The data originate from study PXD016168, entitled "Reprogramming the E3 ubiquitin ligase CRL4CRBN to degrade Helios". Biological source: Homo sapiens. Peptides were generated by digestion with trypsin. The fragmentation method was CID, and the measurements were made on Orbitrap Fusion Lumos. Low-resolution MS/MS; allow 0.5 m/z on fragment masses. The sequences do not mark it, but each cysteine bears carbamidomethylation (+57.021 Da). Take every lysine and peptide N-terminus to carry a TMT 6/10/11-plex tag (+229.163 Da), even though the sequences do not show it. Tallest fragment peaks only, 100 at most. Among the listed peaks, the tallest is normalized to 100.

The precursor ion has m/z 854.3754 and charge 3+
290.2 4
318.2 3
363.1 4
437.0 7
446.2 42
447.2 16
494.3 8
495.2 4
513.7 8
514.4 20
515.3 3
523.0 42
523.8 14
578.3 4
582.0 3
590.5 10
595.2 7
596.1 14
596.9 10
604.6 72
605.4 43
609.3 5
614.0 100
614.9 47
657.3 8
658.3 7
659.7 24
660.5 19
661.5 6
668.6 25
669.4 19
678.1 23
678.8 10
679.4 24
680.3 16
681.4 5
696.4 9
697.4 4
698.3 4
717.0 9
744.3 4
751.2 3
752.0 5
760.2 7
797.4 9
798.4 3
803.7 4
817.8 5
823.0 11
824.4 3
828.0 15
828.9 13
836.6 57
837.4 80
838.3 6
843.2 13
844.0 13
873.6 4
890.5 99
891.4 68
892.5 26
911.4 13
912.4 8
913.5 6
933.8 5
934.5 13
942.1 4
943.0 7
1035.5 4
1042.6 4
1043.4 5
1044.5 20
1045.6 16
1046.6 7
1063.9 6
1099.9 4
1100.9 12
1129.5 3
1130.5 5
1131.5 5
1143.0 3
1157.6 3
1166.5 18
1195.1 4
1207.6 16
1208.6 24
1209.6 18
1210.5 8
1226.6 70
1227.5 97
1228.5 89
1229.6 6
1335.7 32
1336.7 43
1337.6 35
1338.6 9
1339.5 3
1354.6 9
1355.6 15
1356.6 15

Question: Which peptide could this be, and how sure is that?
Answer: NSM[+15.9949]TPNPGYQPSMNTSDMMGR
How sure: confident, 99%

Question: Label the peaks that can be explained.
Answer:
363.1 y3
494.3 y4
495.2 y4 isotope
523.0 b8(2+)
578.3 b3
609.3 y5
614.0 y11(2+)
668.6 b10(2+)
678.1 y12(2+)
679.4 b4
696.4 y6
697.4 y6 isotope
717.0 b11(2+)
797.4 y7
798.4 y7 isotope
836.6 y15(2+)
890.5 b6
891.4 b6 isotope
911.4 y8
912.4 y8 isotope
942.1 y17(2+)
1042.6 y9
1044.5 b8
1045.6 b8 isotope
1129.5 y10
1207.6 b9
1226.6 y11
1335.7 b10
1354.6 y12

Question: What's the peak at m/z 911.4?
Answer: The peak at m/z 911.4 is assigned to y8, which represents the last 8 residues (NTSDMMGR), charge 1+.

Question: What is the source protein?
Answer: AT-rich interactive domain-containing protein 1A (ARID1A, O14497), residues 1203 to 1223.